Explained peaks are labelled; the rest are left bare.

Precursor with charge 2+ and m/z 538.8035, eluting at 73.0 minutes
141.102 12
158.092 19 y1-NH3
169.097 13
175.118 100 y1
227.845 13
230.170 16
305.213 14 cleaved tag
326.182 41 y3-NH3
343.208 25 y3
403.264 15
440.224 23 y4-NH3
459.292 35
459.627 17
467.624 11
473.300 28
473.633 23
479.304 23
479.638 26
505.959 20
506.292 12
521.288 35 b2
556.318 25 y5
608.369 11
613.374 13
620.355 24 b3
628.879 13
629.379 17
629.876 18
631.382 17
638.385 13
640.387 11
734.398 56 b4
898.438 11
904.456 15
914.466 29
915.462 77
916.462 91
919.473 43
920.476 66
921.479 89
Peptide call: [TMTpro]-SEVNPAR
Reliability: secure, 99%
Theoretical neutral mass: 1075.5947 Da | From protein: Mitotic checkpoint serine/threonine-protein kinase BUB1 (BUB1, O43683) | Species: Homo sapiens | Observed mass: 1075.592 Da

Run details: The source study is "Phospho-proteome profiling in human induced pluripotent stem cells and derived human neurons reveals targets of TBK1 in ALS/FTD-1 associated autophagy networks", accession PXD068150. Source organism: Homo sapiens. Experimental condition: method: TMTpro 18-plex, Orbitrap HCD MS2. The peptides come from proteins digested with trypsin. Fragmentation mode: HCD.